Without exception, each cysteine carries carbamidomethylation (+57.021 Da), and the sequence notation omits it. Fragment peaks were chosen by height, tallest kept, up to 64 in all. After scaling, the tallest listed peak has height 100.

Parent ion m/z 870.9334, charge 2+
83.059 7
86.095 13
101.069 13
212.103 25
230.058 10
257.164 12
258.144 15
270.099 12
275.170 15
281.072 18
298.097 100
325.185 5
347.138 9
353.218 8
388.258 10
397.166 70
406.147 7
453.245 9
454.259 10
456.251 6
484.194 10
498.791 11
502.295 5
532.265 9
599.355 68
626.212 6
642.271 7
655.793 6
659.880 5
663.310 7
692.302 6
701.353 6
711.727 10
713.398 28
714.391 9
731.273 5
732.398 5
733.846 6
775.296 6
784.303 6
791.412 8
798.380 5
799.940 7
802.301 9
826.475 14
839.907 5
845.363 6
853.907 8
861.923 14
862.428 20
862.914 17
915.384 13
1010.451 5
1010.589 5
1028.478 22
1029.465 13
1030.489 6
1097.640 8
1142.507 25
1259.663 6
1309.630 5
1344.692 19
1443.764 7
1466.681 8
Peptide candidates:
1. CHVSCSALLNPNLQK (confidence 99%)
Molecular formula: C72H121N23O23S2; Monoisotopic mass: 1739.8447 Da; Precursor error: +4.3 ppm; Matched intensity: 70%; Bond coverage: 12 of 14; Species: Equus caballus; Observed mass: 1739.852 Da; Residues the ladder does not order: C1-H2, Q14-K15
Annotation: b2 at 298.10; b3 at 397.17; y5 at 599.36; y6 at 713.40; b10 at 1142.51; internal NP at 212.10; b9 at 1028.48; prec-NH3++ at 862.43; y12 at 1344.69; y2-NH3 at 258.14; y2 at 275.17; y7 at 826.48; prec-H2O++ at 861.92; immonium L/I at 86.10; b8 at 915.38; y2-H2O at 257.16; a2 at 270.10; b4 at 484.19; y3 at 388.26; b7 at 802.30; internal VSC at 347.14; internal PNLQ at 453.25; b13 at 1466.68; y10 at 1097.64; y13 at 1443.76; b5-H2O at 626.21; b13++ at 733.85; internal LNP at 325.19; y4 at 502.30; b6 at 731.27; b9-H2O at 1010.45; y9 at 1010.59

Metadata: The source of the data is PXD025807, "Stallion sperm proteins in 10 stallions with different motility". Species of origin: Equus caballus. Recorded for this sample: material: spermatozoa; method: reversed-phase UHPLC, positive ESI, Q-TOF, auto MS/MS, label-free. Protease used: trypsin. Peptides were fragmented with CID.